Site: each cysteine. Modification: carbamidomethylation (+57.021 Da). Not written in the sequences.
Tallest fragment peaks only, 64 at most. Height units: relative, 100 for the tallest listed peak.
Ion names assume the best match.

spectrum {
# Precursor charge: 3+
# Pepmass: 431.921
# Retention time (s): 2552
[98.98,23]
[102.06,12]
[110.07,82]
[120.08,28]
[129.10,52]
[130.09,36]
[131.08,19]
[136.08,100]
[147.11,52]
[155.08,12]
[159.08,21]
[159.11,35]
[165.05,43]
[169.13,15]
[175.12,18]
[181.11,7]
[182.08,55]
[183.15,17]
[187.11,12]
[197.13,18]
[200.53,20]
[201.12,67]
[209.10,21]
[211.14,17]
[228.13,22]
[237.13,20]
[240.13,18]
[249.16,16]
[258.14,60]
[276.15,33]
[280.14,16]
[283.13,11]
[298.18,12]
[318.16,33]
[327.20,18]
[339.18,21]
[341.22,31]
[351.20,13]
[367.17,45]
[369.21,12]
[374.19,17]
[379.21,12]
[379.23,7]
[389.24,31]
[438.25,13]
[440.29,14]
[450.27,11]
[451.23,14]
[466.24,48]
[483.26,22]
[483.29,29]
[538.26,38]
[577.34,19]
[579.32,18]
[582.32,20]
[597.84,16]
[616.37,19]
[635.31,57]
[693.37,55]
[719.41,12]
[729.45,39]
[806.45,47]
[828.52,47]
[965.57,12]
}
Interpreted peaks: [(110.07, "imm. H"), (258.14, "b3+"), (129.10, "y1-H2O+"), (147.11, "y1+"), (466.24, "b5+"), (828.52, "y7+"), (367.17, "int. SAAH"), (729.45, "y6+"), (130.09, "y1-NH3+"), (159.11, "a2+"), (276.15, "y2+"), (341.22, "int. INI"), (389.24, "y3+"), (483.29, "y8++"), (616.37, "y5+"), (240.13, "b3-H2O+"), (327.20, "int. VIN"), (597.84, "y11++"), (280.14, "int. AAH"), (440.29, "int. VINI"), (438.25, "a5+"), (379.21, "int. AAHV"), (187.11, "b2+"), (102.06, "imm. E"), (965.57, "y8+")]
Assignment: VSAAHVINIIEK
Confidence: very strong
Modifications: none; Molecular formula: C58H100N16O17; Monoisotopic mass: 1292.7452 Da; Share of listed intensity explained: 44%; Protein's organism: Bos taurus; Measured neutral mass: 1292.741 Da; Residues whose order the peaks leave open: N8-I9

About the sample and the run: The sample comes from Bos taurus. The study asks how infection with the parasite Theileria annulata changes the protein cargo of extracellular vesicles released by host cells. EV were isolated from a bovine lymphosarcoma cell line (BL20) and the same line infected in vitro with T. annulata (TBL20), with six biological replicates each, and compared by label-free proteomics. Conditions of this sample: strain: TBL20 (BL20 infected with Theileria annulata Hissar); material: extracellular vesicles from culture supernatant; treatment: Theileria annulata infection; time: 12 hours conditioning; medium: RPMI with 20% EV-depleted fetal calf serum; extract: ultracentrifugation EV pellet, tryptic digest. Enzyme: trypsin. Spectra were acquired on Q Exactive.